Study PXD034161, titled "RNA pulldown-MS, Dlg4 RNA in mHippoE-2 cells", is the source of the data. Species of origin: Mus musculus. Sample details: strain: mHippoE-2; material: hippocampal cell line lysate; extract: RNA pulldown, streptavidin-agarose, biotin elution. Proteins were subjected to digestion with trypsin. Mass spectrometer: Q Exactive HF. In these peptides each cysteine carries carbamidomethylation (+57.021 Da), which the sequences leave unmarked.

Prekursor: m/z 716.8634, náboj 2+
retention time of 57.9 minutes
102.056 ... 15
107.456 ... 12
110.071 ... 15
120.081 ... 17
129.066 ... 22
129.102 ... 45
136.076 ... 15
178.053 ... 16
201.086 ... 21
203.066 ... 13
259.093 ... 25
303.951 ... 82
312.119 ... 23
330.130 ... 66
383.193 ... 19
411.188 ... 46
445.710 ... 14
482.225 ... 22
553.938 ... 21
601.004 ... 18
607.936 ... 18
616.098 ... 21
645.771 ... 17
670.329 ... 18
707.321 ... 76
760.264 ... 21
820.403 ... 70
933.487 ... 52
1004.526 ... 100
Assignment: EEAVALLTSEENK, almost certain
PTMs: none
Theoretical neutral mass: 1431.7093 Da
Bonds covered: 6 of 12
Residues whose order the peaks leave open: T8-K13
Fragment matches: a1 = 102.056, y1-H2O = 129.102, internal-EA = 201.086, b2 = 259.093, b3-H2O = 312.119, b3 = 330.130, b4-H2O = 411.188, b5-H2O = 482.225, y6 = 707.321, y7 = 820.403, y8 = 933.487, y9 = 1004.526